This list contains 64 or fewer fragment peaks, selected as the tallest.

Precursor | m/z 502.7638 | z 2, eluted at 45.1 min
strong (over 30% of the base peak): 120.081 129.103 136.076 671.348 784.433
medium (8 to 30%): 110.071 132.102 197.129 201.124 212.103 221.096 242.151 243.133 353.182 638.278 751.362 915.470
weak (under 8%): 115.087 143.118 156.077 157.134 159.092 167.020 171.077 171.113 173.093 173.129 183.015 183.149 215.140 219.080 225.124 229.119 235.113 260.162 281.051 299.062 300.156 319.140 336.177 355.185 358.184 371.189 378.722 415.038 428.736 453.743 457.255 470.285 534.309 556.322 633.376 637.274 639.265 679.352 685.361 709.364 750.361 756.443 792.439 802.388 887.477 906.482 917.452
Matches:
1. SNRVVDLMA | near certain, 99%
PTMs: none
Chemical formula: C41H73N13O14S
Calculated monoisotopic mass: 1003.5121 Da
Backbone bonds with an ion: 6 of 8
Protein's organism: Homo sapiens
Measured neutral mass: 1003.513 Da
Order not shown by the fragments: S1-R3
Fragment assignments:
221.10 → y2
336.18 → b6 2+
358.18 → b3
457.26 → b4
556.32 → b5
671.35 → b6
784.43 → b7
887.48 → a8
915.47 → b8

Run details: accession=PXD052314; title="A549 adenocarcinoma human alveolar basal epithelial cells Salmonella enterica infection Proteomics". Organisms in this study: Escherichia coli and Homo sapiens. The sample: strain: A549; material: cells. Peptides analyzed as is, no protease digest. MS/MS on Orbitrap Exploris 480, fragmentation by HCD.